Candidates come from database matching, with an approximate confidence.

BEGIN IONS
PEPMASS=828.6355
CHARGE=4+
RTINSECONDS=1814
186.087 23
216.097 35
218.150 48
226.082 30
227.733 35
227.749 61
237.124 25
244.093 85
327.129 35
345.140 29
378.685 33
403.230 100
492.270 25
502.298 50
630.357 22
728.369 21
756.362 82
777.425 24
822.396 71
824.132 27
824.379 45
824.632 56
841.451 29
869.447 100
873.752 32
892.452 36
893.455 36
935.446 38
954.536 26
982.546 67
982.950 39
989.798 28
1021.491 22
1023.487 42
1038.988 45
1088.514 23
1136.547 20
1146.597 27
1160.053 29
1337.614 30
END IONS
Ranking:
* NETYGQGSGVEILENRPYTDGPGGSGQYTHK, probability 60%
Measured neutral mass: 3310.513 Da
Peak annotations: a2 216.097, b2-H2O 226.082, b2 244.093, b3-H2O 327.129, b3 345.140, parent-H2O 4+ 824.132, parent-NH3 4+ 824.379, parent-NH3 4+ isotope 824.632, y25 3+ 873.752, y27 3+ 935.446, y28 3+ 989.798, y29 3+ 1023.487, y19 2+ 1038.988, y11 1088.514, y21 2+ 1160.053
Probably mixed in: TSRPENAIIYSNNEDFQVGQAK/3 at m/z 827.74, with y2 218.150, y4 403.230, y5 502.298, y6 630.357, b7 756.362, y7 777.425, b8 869.447, y8 892.452, y9 1021.491

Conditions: The peptides come from proteins digested with trypsin. Peptide fragmentation: HCD.